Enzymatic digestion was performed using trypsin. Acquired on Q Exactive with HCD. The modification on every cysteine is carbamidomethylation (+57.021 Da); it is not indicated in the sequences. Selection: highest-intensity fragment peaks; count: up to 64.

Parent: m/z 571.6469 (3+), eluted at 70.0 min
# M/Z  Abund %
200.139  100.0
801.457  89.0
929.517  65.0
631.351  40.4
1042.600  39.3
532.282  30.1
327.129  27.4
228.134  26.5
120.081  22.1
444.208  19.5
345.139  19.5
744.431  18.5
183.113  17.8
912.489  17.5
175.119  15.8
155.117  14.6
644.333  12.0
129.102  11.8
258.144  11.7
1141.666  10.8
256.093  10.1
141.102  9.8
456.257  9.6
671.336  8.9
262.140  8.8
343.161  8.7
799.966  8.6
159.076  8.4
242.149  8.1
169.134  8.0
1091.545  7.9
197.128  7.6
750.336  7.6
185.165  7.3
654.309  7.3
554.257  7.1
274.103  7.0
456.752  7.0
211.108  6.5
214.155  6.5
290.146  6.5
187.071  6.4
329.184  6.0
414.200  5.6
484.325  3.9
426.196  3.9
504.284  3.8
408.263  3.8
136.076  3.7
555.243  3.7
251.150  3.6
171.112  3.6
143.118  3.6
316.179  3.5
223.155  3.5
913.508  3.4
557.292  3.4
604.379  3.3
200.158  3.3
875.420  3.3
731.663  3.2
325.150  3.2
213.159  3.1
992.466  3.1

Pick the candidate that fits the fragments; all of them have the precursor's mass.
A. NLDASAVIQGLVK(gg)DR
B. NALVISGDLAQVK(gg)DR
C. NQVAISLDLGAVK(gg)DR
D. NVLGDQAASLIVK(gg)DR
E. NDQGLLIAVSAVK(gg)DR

NLDASAVIQGLVK(gg)DR, labeled A. Counting the matched b and y ions gives 14 for A, 5 for B, 5 for C, 6 for D and 5 for E.

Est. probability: 99%
Identified fragments:
175.119 → y(1)+
290.146 → y(2)+
532.282 → y(3)+
631.351 → y(4)+
316.179 → y(4)++
744.431 → y(5)+
801.457 → y(6)+
929.517 → y(7)+
1042.600 → y(8)+
1141.666 → y(9)+
228.134 → b(2)+
343.161 → b(3)+
414.200 → b(4)+
671.336 → b(7)+
456.257 → y(7)-H2O++
456.752 → y(7)-NH3++
211.108 → b(2)-NH3+
325.150 → b(3)-H2O+
554.257 → b(6)-H2O+
555.243 → b(6)-NH3+
654.309 → b(7)-NH3+
200.139 → a(2)+
143.118 → internal-AV-CO
159.076 → internal-AS
171.112 → internal-AV
185.165 → internal-VI-CO
187.071 → internal-DA
213.159 → internal-VI
214.155 → internal-IQ-CO
242.149 → internal-IQ
256.093 → internal-DAS-H2O
258.144 → internal-SAV
274.103 → internal-DAS
329.184 → internal-ASAV
345.139 → internal-DASA